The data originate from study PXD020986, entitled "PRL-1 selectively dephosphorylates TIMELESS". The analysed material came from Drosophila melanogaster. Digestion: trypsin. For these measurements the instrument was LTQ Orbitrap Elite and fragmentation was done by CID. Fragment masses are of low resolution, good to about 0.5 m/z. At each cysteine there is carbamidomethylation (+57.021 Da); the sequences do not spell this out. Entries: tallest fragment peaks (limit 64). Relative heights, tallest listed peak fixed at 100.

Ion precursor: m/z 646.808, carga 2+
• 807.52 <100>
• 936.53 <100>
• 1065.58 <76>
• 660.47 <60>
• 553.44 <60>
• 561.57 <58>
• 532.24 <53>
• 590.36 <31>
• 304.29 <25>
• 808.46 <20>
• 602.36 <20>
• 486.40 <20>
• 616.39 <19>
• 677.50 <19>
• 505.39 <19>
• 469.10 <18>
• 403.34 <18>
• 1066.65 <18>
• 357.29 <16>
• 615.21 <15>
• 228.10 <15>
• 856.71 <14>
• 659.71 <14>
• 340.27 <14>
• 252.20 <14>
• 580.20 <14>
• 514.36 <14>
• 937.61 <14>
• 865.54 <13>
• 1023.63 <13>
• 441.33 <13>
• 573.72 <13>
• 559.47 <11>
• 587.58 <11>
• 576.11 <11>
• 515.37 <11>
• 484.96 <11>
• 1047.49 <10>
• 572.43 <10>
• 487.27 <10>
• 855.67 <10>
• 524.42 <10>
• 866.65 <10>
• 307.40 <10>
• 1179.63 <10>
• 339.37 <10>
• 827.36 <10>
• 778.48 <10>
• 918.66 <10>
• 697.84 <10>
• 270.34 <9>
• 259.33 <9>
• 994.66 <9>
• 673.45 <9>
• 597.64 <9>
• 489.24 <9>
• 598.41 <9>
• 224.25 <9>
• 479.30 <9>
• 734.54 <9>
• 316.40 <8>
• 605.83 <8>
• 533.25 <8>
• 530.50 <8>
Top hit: LNEEFQEVER
Confidence in the match: secure, 99%
Formula: C55H85N15O21 | Calculated monoisotopic mass: 1291.6044 Da | Intensity explained: 51% | Bond coverage: 8 of 9 | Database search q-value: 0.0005 | Protein's organism: Drosophila melanogaster
Peak assignments: {"y2": 304.29, "y3": 403.34, "y4": 532.24, "y5": 660.47, "y6": 807.52, "y7": 936.53, "y8": 1065.58, "y9": 1179.63, "y9++": 590.36, "b2": 228.10, "b3": 357.29, "b4": 486.40, "y4-H2O": 514.36, "b3-NH3": 340.27, "b5-NH3": 616.39, "y4 isotope": 533.25, "y6 isotope": 808.46, "y7 isotope": 937.61, "y8 isotope": 1066.65}